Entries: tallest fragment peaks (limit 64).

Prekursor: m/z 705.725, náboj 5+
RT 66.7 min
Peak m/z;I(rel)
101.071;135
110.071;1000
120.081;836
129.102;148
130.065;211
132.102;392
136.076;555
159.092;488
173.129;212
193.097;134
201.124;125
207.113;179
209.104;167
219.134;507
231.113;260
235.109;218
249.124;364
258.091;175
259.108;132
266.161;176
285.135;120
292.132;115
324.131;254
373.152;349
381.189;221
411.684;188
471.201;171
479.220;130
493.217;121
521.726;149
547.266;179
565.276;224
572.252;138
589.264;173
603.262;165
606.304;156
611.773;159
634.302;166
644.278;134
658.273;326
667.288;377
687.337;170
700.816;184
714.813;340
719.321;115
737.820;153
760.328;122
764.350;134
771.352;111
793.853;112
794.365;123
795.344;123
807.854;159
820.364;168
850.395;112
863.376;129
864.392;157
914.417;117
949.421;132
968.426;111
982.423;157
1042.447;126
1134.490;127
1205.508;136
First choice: HKDPSPC[Carbamidomethyl]YGYQWLSAEHEEADHTAHLVFSL
How sure: 90%
Close rivals: none close
Mods: carbamidomethylation on C7 | Calculated monoisotopic mass: 3523.5892 Da | Intensity explained: 55% | Bonds covered: 11 of 29 | Taxon: Zalophus californianus | Observed mass: 3523.589 Da | Cleavage: one end was not made by the enzyme | Residues the ladder does not order: H1-K2, P4-S5, P6-C7, L13-F28
Peak identities:
* 101.071 = Q immonium
* 110.071 = H immonium
* 120.081 = F immonium
* 132.102 = y1+
* 136.076 = Y immonium
* 159.092 = W immonium
* 201.124 = y2-H2O+
* 207.113 = int FS-CO
* 209.104 = int AH
* 219.134 = y2+
* 231.113 = b4-NH3++
* 235.109 = int FS
* 258.091 = int PC[Carbamidomethyl]
* 266.161 = b2+
* 292.132 = int YQ
* 324.131 = int ADH
* 381.189 = b3+
* 411.684 = b7++
* 493.217 = b8++
* 521.726 = b9++
* 547.266 = b5-H2O+
* 565.276 = b5+
* 603.262 = b10++
* 667.288 = b11++
* 760.328 = b12++
* 1042.447 = b9+
* 1205.508 = b10+

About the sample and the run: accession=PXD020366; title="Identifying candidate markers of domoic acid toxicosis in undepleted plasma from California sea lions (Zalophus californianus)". Taxonomy: Zalophus californianus. Re-analysis of undepleted plasma from California sea lions with or without chronic domoic acid toxicosis, to find candidate protein markers of the disease. 31 plasma samples (14 with toxicosis, 17 without) were analysed in randomized order by label-free shotgun proteomics, with a pooled sample as technical replicate. Experimental condition: material: plasma, undepleted. Enzyme: trypsin. Source instrument: Orbitrap Fusion Lumos.